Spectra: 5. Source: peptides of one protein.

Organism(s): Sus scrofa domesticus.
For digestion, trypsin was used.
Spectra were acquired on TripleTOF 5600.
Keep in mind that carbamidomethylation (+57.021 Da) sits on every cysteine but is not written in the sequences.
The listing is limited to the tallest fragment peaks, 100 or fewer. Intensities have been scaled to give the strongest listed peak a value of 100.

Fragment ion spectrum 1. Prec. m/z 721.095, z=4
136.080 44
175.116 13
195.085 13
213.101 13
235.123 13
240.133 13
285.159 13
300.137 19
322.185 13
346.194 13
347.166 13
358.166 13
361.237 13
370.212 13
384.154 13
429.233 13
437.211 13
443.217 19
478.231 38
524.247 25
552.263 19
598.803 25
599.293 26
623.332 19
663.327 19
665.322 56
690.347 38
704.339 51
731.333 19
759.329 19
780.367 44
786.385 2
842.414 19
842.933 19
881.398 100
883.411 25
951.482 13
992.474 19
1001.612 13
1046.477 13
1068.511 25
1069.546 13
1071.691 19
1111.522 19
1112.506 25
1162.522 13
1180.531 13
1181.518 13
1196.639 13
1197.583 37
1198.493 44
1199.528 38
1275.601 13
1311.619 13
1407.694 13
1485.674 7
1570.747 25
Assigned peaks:
y1: 175.12
y2: 322.19
y3: 437.21
b9^2: 478.23
b14^3: 524.25
b11^2: 598.80
y5: 665.32
b13^2: 704.34
b7: 759.33
y6: 780.37
b15^2: 842.41
y7: 881.40
b18-NH3^2: 992.47
b10: 1068.51
y10-H2O: 1180.53
y10-NH3: 1181.52
b12-H2O: 1275.60
y11: 1311.62
b13: 1407.69
b14: 1570.75
Ranking: {"SANPHDHPVIQPNYLSTETDIDDFR": "probable"}

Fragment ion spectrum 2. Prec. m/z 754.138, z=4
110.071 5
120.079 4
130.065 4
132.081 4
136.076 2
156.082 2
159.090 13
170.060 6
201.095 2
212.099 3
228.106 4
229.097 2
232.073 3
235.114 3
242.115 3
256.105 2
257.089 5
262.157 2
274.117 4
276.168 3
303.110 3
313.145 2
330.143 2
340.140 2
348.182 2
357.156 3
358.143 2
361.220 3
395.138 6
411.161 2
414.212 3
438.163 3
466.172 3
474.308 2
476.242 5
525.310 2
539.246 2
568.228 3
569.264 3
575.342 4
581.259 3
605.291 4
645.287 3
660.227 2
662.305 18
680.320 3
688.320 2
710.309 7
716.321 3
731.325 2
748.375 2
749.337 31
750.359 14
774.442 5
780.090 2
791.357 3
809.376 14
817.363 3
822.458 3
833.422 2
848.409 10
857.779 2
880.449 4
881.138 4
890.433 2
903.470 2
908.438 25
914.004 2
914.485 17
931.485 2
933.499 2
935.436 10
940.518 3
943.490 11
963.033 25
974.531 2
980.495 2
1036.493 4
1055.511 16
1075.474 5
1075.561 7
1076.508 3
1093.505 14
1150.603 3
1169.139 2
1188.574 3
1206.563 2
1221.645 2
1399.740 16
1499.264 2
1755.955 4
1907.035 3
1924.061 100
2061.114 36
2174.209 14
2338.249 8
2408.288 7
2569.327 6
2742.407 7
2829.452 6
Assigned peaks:
immonium H: 110.07
immonium Y: 136.08
immonium W: 159.09
b2-H2O: 256.11
b2: 274.12
int ACA: 303.11
b3-H2O: 357.16
y3: 361.22
int CAY: 395.14
int YLH: 414.21
int ACAY: 466.17
y4: 474.31
int PALSR: 525.31
y5: 575.34
y7: 774.44
y24^3: 880.45
y8: 903.47
y17^2: 914.00
y9: 974.53
y10: 1075.56
y21^2: 1169.14
y13: 1399.74
y16: 1755.96
y18-NH3: 1907.04
y18: 1924.06
y19: 2061.11
y20: 2174.21
y22: 2408.29
Ranking: {"WSTACAYLHPALSRPNLTAEAQTLVSR": "confident"}

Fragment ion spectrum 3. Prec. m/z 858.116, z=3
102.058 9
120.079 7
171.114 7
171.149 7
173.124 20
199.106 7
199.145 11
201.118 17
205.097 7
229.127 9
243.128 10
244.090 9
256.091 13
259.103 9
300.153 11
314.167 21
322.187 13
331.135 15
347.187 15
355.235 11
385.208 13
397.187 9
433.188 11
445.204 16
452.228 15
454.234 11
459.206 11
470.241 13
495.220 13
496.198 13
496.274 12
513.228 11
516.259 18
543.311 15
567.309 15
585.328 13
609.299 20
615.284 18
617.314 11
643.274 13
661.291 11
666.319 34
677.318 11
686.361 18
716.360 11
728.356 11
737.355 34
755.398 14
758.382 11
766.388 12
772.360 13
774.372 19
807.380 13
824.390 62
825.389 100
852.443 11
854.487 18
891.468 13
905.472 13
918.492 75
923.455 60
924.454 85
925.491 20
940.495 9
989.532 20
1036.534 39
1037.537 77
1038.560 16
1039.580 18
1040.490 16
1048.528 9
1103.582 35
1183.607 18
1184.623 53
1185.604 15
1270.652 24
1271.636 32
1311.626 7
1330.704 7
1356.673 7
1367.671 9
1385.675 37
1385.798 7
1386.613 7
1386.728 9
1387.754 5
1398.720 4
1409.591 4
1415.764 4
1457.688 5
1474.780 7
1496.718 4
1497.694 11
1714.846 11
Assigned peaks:
a2: 171.15
b2: 199.15
b3: 314.17
y3: 347.19
b4: 385.21
b5-H2O: 454.23
y5-CH4SO: 543.31
b6-H2O: 567.31
b6: 585.33
b7: 716.36
precursor-NH3^3: 852.44
y8: 918.49
y9: 989.53
y10-CH4SO: 1039.58
y10: 1103.58
b12: 1185.60
y12: 1330.70
b14: 1356.67
y14: 1474.78
Ranking: {"VVDASIMPSVVSGNLNAPTIM(+15.99)IAEK": "confident"}

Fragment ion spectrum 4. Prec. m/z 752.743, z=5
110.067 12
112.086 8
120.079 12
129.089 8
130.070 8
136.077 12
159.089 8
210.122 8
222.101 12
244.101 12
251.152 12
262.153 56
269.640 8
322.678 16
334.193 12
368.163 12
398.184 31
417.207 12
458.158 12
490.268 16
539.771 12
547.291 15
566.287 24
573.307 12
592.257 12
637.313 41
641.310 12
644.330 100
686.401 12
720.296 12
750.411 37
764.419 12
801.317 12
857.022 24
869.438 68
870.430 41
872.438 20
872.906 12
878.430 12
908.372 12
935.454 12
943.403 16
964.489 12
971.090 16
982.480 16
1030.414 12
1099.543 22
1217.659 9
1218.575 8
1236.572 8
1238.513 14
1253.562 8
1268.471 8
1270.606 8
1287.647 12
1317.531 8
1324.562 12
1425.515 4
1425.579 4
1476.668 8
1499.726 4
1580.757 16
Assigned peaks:
immonium R-NH3: 112.09
immonium Y: 136.08
immonium W: 159.09
b2: 251.15
y2: 262.15
b3: 398.18
y4: 490.27
b10^2: 539.77
y5: 547.29
b5: 566.29
b6: 637.31
y6: 644.33
b7-CH4SO: 686.40
b7: 750.41
y20^3: 857.02
y8: 869.44
b9: 964.49
y23^3: 971.09
y10: 1099.54
y11-H2O: 1218.58
y11: 1236.57
b20-H2O^2: 1253.56
b12-CH4SO: 1287.65
Ranking: {"IHM(+15.99)PAALVDNLCDDRYNWCYHTEPQPGLDSR": "confident"}

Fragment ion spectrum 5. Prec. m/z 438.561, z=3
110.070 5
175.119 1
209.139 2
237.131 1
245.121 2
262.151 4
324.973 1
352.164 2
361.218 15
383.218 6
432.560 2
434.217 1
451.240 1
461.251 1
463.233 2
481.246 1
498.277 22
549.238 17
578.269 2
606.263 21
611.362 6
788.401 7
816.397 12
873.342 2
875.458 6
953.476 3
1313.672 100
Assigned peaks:
immonium H: 110.07
y1: 175.12
y2-NH3: 245.12
y2: 262.15
b7^2: 352.16
y3: 361.22
y7^2: 383.22
precursor-H2O^3: 432.56
b4: 434.22
y4-NH3: 481.25
y4: 498.28
b5: 549.24
a6: 578.27
b6: 606.26
y5: 611.36
a8: 788.40
b8: 816.40
precursor: 1313.67
Ranking: {"YRGGDGPLHVSR": "confident"}

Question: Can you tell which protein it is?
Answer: Choline dehydrogenase (CHDH, A0A0B8RT34).

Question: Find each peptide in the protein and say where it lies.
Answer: IHMPAALVDNLCDDRYNWCYHTEPQPGLDSR (88-118), YRGGDGPLHVSR (180-191), WSTACAYLHPALSRPNLTAEAQTLVSR (238-264), SANPHDHPVIQPNYLSTETDIDDFR (439-463), VVDASIMPSVVSGNLNAPTIMIAEK (542-566).

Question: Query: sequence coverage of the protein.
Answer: Coverage: 120 of 594 residues, 20%.